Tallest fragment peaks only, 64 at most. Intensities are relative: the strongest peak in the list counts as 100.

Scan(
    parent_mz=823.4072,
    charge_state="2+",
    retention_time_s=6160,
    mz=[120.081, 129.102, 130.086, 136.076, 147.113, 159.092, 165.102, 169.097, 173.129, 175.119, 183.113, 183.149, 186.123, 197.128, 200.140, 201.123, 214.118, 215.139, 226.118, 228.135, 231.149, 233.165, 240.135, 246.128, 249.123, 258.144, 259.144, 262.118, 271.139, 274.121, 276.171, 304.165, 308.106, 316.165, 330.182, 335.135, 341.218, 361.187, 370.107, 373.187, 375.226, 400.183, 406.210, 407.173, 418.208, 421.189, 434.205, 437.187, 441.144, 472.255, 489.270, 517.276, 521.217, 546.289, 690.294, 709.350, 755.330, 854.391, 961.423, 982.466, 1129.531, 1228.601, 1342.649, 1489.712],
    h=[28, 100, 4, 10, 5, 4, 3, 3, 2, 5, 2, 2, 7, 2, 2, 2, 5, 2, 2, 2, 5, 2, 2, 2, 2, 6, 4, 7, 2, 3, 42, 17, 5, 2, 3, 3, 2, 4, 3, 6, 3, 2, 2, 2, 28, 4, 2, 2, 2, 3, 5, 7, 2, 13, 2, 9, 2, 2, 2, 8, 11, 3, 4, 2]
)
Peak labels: 129.10 [a1] | 276.17 [a2] | 418.21 [b3] | 120.08 [imm F] | 304.17 [b2] | 546.29 [y5] | 1129.53 [y9] | 136.08 [imm Y] | 709.35 [y6] | 982.47 [y8] | 517.28 [b4] | 262.12 [int FN] | 186.12 [int NV-CO] | 258.14 [y2-H2O] | 489.27 [y4] | 147.11 [y1] | 214.12 [int NV] | 308.11 [int FC[Carbamidomethyl]] | 1342.65 [y11] | 421.19 [int FC[Carbamidomethyl]L] | 361.19 [int FNV] | 130.09 [y1-NH3] | 274.12 [int C[Carbamidomethyl]L] | 375.23 [y3] | 335.14 [int YGN] | 1228.60 [y10] | 271.14 [int GNV] | 434.21 [int YGNV] | 1489.71 [y12] | 246.13 [int C[Carbamidomethyl]L-CO] | 437.19 [int C[Carbamidomethyl]LY] | 521.22 [int NVFC[Carbamidomethyl]] | 400.18 [int GNVE] | 407.17 [int VFC[Carbamidomethyl]]
Candidate: [Carbamidomethyl]-VFNVFC[Carbamidomethyl]LYGNVEK
Chance of being right: 90%
Formula: C76H112N18O21S; Explained intensity: 82%; Backbone bonds with an ion: 10 of 12; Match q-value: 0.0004; Organism: Homo sapiens; Precursor neutral mass: 1644.800 Da; Residues the ladder does not order: C6-L7, V11-E12

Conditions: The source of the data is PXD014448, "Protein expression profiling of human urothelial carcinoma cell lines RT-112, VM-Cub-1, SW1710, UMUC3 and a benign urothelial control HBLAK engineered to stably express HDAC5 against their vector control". The sample was prepared from Homo sapiens. Sample conditions: strain: HBLAK; material: cultured cells; genotype: empty vector control; health: benign urothelial; medium: CnT-Prime epithelial culture medium. The digesting enzyme was trypsin. Instrument: Q Exactive, HCD.